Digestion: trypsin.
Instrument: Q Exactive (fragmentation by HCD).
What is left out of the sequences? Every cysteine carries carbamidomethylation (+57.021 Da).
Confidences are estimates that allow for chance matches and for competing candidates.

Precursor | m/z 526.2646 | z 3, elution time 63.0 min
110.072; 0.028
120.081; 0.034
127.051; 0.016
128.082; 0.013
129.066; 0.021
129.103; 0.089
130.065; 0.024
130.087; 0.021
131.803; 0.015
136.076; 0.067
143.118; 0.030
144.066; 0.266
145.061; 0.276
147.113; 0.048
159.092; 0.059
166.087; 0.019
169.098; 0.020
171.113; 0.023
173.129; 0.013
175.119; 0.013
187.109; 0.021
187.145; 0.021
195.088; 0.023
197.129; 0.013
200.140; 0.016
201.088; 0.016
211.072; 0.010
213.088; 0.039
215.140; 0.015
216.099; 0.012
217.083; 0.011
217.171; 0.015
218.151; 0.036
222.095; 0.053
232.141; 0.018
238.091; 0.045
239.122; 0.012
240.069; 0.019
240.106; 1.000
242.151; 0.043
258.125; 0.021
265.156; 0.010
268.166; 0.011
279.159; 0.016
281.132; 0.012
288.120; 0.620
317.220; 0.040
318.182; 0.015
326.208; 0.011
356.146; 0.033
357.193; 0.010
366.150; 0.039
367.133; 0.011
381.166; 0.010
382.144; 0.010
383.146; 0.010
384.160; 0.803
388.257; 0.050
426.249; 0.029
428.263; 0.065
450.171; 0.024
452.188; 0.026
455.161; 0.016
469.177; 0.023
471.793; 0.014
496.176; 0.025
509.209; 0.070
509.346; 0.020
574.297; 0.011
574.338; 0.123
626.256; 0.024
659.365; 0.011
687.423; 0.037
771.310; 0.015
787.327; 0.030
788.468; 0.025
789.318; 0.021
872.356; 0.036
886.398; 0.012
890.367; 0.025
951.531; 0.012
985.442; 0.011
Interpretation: TNGHSEYTLWAVAK
Assignment confidence: very high
Molecular formula: C71H105N19O22 | Theoretical neutral mass: 1575.7682 Da | Cleavages seen: 9 of 13 | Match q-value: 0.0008 | Measured neutral mass: 1575.772 Da
Fragment assignments:
- Imm-H, 110.072
- y1-H2O, 129.103
- y1-NH3, 130.087
- Imm-Y, 136.076
- y1, 147.113
- Imm-W, 159.092
- y2-H2O, 200.140
- b2, 216.099
- y2, 218.151
- b5-H2O^2, 240.106
- internal-AVA, 242.151
- y5-NH3^2, 279.159
- y3, 317.220
- internal-WAV, 357.193
- y4, 388.257
- y5, 574.338
- b6, 626.256
- y6, 687.423
- b7-H2O, 771.310
- y7, 788.468
- b7, 789.318
- b8-H2O, 872.356
- b8, 890.367
- y8, 951.531
- b9-H2O, 985.442